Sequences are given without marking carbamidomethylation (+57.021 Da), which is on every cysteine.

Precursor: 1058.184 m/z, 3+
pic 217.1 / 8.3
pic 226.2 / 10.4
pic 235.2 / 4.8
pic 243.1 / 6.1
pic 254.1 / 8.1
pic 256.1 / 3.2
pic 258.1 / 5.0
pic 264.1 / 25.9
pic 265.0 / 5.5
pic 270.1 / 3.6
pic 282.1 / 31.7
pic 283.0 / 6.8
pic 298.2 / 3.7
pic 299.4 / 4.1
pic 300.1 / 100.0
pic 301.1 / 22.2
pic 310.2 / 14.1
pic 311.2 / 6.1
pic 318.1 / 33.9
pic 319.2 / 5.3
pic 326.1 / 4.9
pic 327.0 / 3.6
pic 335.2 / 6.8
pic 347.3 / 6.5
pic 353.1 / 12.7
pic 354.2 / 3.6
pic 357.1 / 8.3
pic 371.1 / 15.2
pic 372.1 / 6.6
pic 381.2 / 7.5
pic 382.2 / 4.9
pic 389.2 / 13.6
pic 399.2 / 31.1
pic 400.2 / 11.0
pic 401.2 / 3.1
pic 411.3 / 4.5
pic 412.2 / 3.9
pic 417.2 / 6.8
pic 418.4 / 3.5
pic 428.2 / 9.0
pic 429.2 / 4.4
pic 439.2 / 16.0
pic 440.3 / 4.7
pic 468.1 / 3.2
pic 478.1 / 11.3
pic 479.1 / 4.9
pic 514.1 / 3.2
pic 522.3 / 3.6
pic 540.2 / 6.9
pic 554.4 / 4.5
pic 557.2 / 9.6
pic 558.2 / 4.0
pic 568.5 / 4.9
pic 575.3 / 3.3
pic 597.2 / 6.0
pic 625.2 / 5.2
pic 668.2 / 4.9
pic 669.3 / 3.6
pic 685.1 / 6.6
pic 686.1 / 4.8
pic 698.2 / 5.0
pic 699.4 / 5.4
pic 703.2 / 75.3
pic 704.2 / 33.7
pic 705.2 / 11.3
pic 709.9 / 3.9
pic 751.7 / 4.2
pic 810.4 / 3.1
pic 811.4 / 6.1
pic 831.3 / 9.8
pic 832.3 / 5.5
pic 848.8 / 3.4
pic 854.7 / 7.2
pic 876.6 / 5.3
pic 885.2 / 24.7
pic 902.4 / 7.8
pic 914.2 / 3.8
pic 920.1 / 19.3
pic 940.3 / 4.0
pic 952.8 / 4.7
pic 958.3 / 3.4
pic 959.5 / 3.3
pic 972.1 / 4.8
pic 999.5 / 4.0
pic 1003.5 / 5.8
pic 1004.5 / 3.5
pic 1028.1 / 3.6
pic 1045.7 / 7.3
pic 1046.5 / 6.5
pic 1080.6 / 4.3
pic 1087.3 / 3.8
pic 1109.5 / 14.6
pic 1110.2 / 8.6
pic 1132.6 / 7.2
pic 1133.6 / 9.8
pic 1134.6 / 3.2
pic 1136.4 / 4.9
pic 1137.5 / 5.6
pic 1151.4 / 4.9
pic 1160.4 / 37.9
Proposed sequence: ESTVPVLETGAGNCHIFIDETAKPQMAEK
Est. probability: 0.99
PTMs: only the fixed ones
Calculated mass: 3171.5217 Da
Explained intensity: 41%
Bonds covered: 13 of 28
Species: Bacillus subtilis
Measured neutral mass: 3171.530 Da
What each peak is: y3 +AEK (347.3), y4 +M (478.1), y6 +PQ (703.2), y7 +K (831.3), y8 +A (902.4), y9 +T (1003.5), y10 +E (1132.6), y20(2+) (1109.5), b2 +ES (217.1), b3 +T (318.1), b4 +V (417.2), b5 +P (514.1), b8(2+) +VLE (428.2), b3-H2O (300.1), b4-H2O (399.2), a4 (389.2), b4-H2O+i (400.2), y4+i (479.1), y6+i (704.2), y7+i (832.3), y9+i (1004.5)

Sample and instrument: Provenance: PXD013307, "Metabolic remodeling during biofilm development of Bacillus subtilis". Biological source: Bacillus subtilis subsp. subtilis NCIB 3610 = ATCC 6051 = DSM 10. Sample conditions: strain: NCIB 3610; material: pellicle biofilm cells; time: 28 h. Protease used: trypsin. Note that fragmentation was by HCD. Low-resolution MS/MS; allow 0.5 m/z on fragment masses.